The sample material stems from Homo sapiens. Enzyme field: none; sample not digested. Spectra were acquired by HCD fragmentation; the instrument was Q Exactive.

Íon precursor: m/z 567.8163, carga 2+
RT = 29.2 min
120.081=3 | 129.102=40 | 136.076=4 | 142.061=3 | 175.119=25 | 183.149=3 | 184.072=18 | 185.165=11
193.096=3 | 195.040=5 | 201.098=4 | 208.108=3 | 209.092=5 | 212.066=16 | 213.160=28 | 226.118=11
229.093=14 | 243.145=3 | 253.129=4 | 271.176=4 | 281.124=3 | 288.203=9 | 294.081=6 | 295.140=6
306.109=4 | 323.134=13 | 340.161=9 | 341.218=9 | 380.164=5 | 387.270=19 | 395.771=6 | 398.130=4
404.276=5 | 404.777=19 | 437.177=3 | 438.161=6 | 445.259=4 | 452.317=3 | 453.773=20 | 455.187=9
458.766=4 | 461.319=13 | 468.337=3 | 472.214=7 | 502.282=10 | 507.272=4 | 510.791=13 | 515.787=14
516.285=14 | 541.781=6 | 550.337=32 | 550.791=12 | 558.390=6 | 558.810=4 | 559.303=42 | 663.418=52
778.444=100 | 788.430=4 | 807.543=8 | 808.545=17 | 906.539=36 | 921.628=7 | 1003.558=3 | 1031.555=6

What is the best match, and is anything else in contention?
NNKDLYVLR (secure, 99%)

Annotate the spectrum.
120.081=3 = unknown | 129.102=40 = unknown | 136.076=4 = immonium Y | 142.061=3 = unknown | 175.119=25 = y1 | 183.149=3 = unknown | 184.072=18 = unknown | 185.165=11 = VL-CO internal
193.096=3 = unknown | 195.040=5 = unknown | 201.098=4 = a2 | 208.108=3 = unknown | 209.092=5 = unknown | 212.066=16 = b2-NH3 | 213.160=28 = VL internal | 226.118=11 = unknown
229.093=14 = b2 | 243.145=3 = NK internal | 253.129=4 = unknown | 271.176=4 = y2-NH3 | 281.124=3 = unknown | 288.203=9 = y2 | 294.081=6 = unknown | 295.140=6 = unknown
306.109=4 = unknown | 323.134=13 = unknown | 340.161=9 = b3-NH3 | 341.218=9 = unknown | 380.164=5 = unknown | 387.270=19 = y3 | 395.771=6 = unknown | 398.130=4 = unknown
404.276=5 = unknown | 404.777=19 = unknown | 437.177=3 = unknown | 438.161=6 = unknown | 445.259=4 = y7-NH3^2 | 452.317=3 = unknown | 453.773=20 = y7^2 | 455.187=9 = b4-NH3
458.766=4 = unknown | 461.319=13 = unknown | 468.337=3 = unknown | 472.214=7 = b4 | 502.282=10 = y8-NH3^2 | 507.272=4 = unknown | 510.791=13 = y8^2 | 515.787=14 = unknown
516.285=14 = unknown | 541.781=6 = unknown | 550.337=32 = y4 | 550.791=12 = unknown | 558.390=6 = unknown | 558.810=4 = parent-H2O^2 | 559.303=42 = parent-NH3^2 | 663.418=52 = y5
778.444=100 = y6 | 788.430=4 = unknown | 807.543=8 = unknown | 808.545=17 = unknown | 906.539=36 = y7 | 921.628=7 = unknown | 1003.558=3 = y8-NH3 | 1031.555=6 = unknown

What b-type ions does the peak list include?
b2 and b4.

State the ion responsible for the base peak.
The m/z 778.444 peak is y6, meaning the last 6 residues (DLYVLR), charge 1+.